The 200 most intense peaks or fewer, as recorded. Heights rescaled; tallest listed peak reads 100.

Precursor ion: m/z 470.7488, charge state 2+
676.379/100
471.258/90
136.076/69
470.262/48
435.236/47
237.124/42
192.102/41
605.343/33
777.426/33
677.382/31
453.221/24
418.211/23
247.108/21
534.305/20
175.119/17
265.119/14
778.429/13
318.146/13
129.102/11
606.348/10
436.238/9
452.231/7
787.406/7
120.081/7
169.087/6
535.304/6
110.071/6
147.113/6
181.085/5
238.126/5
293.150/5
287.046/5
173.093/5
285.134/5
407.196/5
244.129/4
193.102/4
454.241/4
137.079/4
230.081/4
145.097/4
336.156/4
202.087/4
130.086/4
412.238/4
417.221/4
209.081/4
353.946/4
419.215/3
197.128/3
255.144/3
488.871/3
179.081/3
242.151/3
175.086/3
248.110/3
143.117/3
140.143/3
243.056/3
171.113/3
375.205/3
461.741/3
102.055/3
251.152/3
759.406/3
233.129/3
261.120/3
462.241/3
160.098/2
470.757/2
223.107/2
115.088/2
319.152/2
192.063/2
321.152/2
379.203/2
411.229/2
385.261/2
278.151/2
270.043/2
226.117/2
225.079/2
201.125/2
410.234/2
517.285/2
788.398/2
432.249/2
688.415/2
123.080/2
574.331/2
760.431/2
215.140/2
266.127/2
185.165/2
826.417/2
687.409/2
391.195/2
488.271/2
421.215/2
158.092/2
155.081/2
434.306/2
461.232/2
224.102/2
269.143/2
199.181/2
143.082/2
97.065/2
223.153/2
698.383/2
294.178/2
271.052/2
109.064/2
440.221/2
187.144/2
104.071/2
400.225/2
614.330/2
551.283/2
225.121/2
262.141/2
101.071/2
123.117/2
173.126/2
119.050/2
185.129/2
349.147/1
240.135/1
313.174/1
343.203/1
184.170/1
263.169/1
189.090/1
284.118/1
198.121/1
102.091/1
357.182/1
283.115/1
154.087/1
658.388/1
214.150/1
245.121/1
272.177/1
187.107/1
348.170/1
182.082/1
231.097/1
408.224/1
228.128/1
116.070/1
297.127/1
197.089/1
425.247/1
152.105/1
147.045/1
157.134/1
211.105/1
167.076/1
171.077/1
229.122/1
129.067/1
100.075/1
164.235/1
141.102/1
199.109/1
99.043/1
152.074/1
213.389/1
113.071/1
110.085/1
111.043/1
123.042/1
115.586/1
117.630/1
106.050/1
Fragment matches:
y1 +R: 175.119
y3 +PY: 435.236
y4 +V: 534.305
y5 +A: 605.343
y6 +A: 676.379
y7 +T: 777.426
b2 +YT: 265.119
b3 +A: 336.156
b4 +A: 407.196
y1-NH3: 158.092
y3-NH3: 418.211
b2-H2O: 247.108
b3-H2O: 318.146
a2: 237.124
precursor-H2O^2: 461.741
internal-AA-CO: 115.088
internal-AA: 143.082
internal-AV-CO: 143.117
internal-TA-CO: 145.097
internal-TA-H2O: 155.081
internal-AV: 171.113
internal-TA: 173.093
internal-VP: 197.128
internal-TAA-H2O: 226.117
internal-AAV: 242.151
internal-TAA: 244.129
immonium Y: 136.076
immonium Y isotope: 137.079
a2 isotope: 238.126
b2-H2O isotope: 248.110
b3-H2O isotope: 319.152
y3-NH3 isotope: 419.215
y3 isotope: 436.238
precursor-H2O^2 isotope: 462.241
y4 isotope: 535.304
y5 isotope: 606.348
y6 isotope: 677.382
y7 isotope: 778.429
Candidates, best first:
1) YTAAVPYR, probability 0.99
Mods: none
Elemental formula: C44H65N11O12
Theoretical neutral mass: 939.4814 Da
Mass error: +1.7 ppm
Share of listed intensity explained: 53%
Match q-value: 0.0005
Species: Homo sapiens
Residues the ladder does not order: P6-Y7

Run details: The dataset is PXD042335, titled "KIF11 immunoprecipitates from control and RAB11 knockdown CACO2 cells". Derived from Homo sapiens. The sample: strain: Caco2; material: cell lysate immunoprecipitate. The peptides come from proteins digested with trypsin. How were the spectra acquired? On Q Exactive HF, using HCD.